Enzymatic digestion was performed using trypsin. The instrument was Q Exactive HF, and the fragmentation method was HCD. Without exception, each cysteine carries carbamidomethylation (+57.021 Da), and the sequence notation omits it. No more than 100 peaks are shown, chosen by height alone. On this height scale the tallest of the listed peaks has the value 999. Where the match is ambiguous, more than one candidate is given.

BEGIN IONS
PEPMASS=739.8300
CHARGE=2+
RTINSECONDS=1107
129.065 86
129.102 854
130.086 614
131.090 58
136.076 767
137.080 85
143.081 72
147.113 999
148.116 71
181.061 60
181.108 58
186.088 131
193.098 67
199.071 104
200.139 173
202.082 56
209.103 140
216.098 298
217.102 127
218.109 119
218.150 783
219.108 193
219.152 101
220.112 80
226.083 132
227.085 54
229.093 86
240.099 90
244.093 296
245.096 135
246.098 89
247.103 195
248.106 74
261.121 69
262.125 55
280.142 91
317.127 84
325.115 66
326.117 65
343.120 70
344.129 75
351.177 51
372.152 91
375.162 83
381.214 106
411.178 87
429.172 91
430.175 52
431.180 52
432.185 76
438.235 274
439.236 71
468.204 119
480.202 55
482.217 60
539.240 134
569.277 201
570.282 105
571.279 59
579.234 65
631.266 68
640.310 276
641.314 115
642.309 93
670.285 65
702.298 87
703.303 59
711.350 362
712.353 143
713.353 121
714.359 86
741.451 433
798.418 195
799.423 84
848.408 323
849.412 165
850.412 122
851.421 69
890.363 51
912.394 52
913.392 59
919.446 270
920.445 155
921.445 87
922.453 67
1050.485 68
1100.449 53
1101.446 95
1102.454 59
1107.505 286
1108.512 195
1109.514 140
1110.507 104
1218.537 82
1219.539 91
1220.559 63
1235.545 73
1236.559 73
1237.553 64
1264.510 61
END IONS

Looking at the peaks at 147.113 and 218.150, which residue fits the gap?
Here the gap is 71.037, a match for alanine (A) with its residue mass of 71.037.

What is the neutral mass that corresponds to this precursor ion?
The neutral mass is 1477.645 Da, from (m/z − 1.00728) × 2.

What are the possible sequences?
1) NEQGMAHAAMGYAK	99%

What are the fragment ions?
y1-H2O+ (129.102); y1-NH3+ (130.086); y1-NH3+ M+1 (131.090); imm Y (136.076); imm Y M+1 (137.080); int AA (143.081); y1+ (147.113); y1+ M+1 (148.116); int AH-CO (181.108); int QG (186.088); y2-H2O+ (200.139); int AH (209.103); a2+ (216.098); y2+ (218.150); y2+ M+1 (219.152); b2-H2O+ (226.083); b2+ (244.093); int AHA (280.142); int QGM (317.127); int AHAA (351.177); b3+ (372.152); y3+ (381.214); int MAHA (411.178); b4+ (429.172); b4+ M+1 (430.175); y4+ (438.235); y4+ M+1 (439.236); y5+ (569.277); y5+ M+1 (570.282); y6+ (640.310); y6+ M+1 (641.314); y7+ (711.350); y7+ M+1 (712.353); y7+ M+2 (713.353); y7+ M+3 (714.359); y8+ (848.408); y8+ M+1 (849.412); y8+ M+2 (850.412); y8+ M+3 (851.421); y9+ (919.446); y9+ M+1 (920.445); y9+ M+2 (921.445); y9+ M+3 (922.453); y10+ (1050.485); y11+ (1107.505); y11+ M+1 (1108.512); y11+ M+2 (1109.514); y11+ M+3 (1110.507); y12-NH3+ (1218.537); y12-NH3+ M+1 (1219.539)

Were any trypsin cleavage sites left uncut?
None were missed.

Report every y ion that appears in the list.
y1, y2, y3, y4, y5, y6, y7, y8, y9, y10 and y11.

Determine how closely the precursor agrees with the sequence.
Compared with the calculated m/z (739.8294), the error amounts to +0.8 ppm.